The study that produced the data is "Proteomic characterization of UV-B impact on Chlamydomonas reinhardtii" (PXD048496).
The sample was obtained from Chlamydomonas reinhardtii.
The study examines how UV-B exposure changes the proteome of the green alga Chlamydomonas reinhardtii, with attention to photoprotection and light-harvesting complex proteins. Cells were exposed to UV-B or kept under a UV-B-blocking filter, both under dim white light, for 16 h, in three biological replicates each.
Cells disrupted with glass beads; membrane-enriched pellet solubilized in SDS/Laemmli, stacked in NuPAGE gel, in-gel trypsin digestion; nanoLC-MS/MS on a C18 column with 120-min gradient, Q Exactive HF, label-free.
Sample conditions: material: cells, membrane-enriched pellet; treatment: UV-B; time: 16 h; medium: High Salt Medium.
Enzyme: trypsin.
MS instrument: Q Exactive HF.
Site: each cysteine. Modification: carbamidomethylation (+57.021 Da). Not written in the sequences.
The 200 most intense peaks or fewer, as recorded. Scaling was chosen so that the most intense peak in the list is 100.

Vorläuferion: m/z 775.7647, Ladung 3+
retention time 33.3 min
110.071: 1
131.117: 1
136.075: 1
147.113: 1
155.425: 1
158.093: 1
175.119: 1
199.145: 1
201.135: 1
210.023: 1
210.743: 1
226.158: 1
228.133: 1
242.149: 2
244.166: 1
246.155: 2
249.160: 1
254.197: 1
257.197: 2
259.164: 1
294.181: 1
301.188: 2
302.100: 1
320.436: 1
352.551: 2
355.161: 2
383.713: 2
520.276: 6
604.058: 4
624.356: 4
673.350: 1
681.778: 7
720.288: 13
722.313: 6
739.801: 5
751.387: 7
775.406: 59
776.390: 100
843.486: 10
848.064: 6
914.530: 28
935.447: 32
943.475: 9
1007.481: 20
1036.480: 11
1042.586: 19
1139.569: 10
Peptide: LQGGEKVTGSVQVQATNLTLGPK (fairly high)
Error: +1.0 ppm
Bond coverage: 7 of 22
Source protein: Uncharacterized protein (CHLRE_01g013700v5, A8HPF4)
Position in protein: 250-272
Precursor neutral mass: 2324.272 Da
Stretches of unproven order: L1-Q2, G3-V13, T16-L20
Interpreted peaks: {"914.530": "y9", "1042.586": "y10", "843.486": "y8", "520.276": "b11-NH3++", "242.149": "b2", "301.188": "y3", "244.166": "y2", "249.160": "y5-H2O++", "147.113": "y1"}